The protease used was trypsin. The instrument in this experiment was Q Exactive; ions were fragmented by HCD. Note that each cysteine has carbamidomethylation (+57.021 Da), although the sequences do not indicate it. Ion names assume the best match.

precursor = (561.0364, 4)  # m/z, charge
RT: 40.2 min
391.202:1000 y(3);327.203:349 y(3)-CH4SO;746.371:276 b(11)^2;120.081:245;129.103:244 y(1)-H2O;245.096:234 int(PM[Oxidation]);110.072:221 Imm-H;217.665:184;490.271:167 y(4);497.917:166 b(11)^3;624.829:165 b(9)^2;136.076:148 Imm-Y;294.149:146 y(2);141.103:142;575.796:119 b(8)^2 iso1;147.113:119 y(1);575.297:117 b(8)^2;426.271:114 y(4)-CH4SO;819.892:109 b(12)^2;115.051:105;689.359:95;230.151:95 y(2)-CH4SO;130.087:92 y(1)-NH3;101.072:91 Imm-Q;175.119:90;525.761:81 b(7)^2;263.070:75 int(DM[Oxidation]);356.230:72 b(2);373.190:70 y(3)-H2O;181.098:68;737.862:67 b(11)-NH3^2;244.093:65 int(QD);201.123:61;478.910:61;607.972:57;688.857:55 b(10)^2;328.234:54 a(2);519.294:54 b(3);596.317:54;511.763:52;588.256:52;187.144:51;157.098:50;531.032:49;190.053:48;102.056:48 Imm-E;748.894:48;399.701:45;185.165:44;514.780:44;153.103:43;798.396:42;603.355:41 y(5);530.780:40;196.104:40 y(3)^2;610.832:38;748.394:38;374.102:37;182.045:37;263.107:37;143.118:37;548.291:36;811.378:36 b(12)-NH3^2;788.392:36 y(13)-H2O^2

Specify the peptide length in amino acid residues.
17 residues long.

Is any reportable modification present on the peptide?
Yes. Modification(s): a diglycine remnant of ubiquitin on K1, oxidation on M12 and oxidation on M16.

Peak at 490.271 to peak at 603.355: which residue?
The two peaks differ by 113.084; this matches leucine or isoleucine (L/I), residue mass 113.084.

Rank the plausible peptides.
1. K[GG]LYEQHHVVQDM[Oxidation]LVPM[Oxidation]K: 0.99

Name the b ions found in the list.
b2, b3, b7, b8, b9, b10, b11 and b12.